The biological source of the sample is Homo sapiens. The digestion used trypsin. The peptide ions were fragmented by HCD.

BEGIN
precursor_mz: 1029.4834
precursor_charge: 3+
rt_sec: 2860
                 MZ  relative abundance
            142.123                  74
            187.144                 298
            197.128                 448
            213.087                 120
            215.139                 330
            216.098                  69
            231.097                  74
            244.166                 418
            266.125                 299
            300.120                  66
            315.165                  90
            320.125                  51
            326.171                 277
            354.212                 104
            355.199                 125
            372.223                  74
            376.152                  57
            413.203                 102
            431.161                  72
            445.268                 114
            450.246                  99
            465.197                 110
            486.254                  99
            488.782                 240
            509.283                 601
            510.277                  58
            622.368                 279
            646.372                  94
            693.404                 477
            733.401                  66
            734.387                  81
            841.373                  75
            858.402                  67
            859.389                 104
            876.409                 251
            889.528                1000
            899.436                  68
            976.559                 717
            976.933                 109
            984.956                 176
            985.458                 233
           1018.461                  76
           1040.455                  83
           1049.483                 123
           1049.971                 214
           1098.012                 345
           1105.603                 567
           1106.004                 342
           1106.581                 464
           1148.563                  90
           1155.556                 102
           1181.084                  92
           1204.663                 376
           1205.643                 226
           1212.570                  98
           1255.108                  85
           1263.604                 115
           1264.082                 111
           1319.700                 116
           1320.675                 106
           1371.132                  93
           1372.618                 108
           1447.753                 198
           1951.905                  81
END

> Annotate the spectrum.
889.528: y8, 976.559: y9, 509.283: y4, 1105.603: y10, 693.404: y6, 197.128: b2-H2O, 244.166: y2, 1204.663: y11, 1106.004: y20++, 215.139: b2, 266.125: HQ internal, 187.144: a2, 622.368: y5, 326.171: b3-H2O, 876.409: b8, 488.782: y9++, 985.458: y18++ isotope, 1447.753: y13, 984.956: y18++, 355.199: y3-NH3, 1049.483: y19++, 213.087: TE-H2O internal, 1319.700: y12, 445.268: y8++, 354.212: y3-H2O, 859.389: b8-NH3, 413.203: b4-H2O, 1155.556: y21++, 450.246: AIHQ internal, 1212.570: y22++, 646.372: PVAIHQ internal, 315.165: TNV internal, 1040.455: y19-H2O++, 231.097: TE internal, 372.223: y3, 216.098: TN internal, 858.402: b8-H2O, 320.125: SMT internal

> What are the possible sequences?
  LTESMTNVLEGDSM(+15.99)DQDVESPVAIHQPK | almost certain, 99%

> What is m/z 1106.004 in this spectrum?
At m/z 1106.004 the ion is y20++, which denotes the last 20 residues (LEGDSMDQDVESPVAIHQPK), charge 2+.

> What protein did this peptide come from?
G protein-activated inward rectifier potassium channel 2 (KCNJ6, P48051), residues 4 to 31.

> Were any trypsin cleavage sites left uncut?
No missed sites.